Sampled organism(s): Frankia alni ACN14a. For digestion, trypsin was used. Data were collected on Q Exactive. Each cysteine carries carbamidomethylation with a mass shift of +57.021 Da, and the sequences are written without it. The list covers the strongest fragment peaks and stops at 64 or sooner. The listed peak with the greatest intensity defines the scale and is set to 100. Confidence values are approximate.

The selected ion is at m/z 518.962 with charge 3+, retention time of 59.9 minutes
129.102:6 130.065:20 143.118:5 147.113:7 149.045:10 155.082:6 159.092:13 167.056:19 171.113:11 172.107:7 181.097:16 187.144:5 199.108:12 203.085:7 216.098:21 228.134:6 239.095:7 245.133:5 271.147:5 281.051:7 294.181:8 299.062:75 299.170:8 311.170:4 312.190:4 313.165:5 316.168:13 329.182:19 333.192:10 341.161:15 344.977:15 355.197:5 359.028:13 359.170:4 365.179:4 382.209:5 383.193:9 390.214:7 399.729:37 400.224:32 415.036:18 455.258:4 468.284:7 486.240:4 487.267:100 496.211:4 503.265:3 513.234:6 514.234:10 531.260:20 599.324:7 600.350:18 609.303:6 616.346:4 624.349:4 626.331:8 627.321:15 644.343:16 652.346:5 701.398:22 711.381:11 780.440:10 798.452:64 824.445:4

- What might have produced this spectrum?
  TNLAMLIPTLPGWK [99%]

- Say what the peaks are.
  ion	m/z
y(1)	147.113
y(2)	333.192
y(3)	390.214
y(4)	487.267
y(5)	600.350
y(6)	701.398
y(7)	798.452
y(7)^2	399.729
b(2)	216.098
b(3)	329.182
b(4)	400.224
b(5)	531.260
b(6)	644.343
y(1)-H2O	129.102
y(2)-NH3	316.168
y(7)-H2O	780.440
b(3)-H2O	311.170
b(4)-H2O	382.209
b(4)-NH3	383.193
b(5)-NH3	514.234
b(6)-H2O	626.331
b(6)-NH3	627.321
a(5)	503.265
a(6)	616.346
int(PG)	155.082
int(PT-CO)	171.113
int(PT-H2O)	181.097
int(PT)	199.108
int(AM)	203.085
int(NL)	228.134
int(ML)	245.133
int(IPT-H2O)	294.181
int(NLA)	299.170
int(IPT)	312.190
int(PGW)	341.161
int(PTLPGW)	652.346
imm(W)	159.092

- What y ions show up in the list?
  y1, y2, y3, y4, y5, y6 and y7.

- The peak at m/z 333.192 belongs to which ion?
  Assignment for m/z 333.192: y(2), i.e. the last 2 residues (WK), charge 1+.